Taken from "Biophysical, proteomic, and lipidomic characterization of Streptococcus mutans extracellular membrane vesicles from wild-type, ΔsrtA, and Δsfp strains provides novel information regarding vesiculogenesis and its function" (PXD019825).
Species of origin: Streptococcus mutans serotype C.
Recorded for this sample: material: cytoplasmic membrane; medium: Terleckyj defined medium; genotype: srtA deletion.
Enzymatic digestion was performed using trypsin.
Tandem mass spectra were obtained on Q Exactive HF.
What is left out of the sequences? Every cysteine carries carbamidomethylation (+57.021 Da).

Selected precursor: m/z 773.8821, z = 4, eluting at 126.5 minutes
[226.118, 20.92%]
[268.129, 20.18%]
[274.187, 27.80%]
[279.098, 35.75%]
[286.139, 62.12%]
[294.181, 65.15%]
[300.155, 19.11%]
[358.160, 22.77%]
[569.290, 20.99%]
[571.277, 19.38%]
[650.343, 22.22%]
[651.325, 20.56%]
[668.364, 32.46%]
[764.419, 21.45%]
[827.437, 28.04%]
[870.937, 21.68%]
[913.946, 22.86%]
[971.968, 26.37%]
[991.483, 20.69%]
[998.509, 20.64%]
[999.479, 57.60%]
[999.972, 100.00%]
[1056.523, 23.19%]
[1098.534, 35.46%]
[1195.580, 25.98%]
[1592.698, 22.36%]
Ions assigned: [(294.181, "y2 +FK"), (651.325, "y5 +EDL"), (764.419, "y6 +L"), (998.509, "y8 +YA"), (999.479, "y17²⁺"), (286.139, "b3-H2O"), (358.160, "internal LED"), (999.972, "y17²⁺ 13C")]
Putative IDs:
- TTTLSTVYDLGDSDNNRLQYALEDLFK: 60%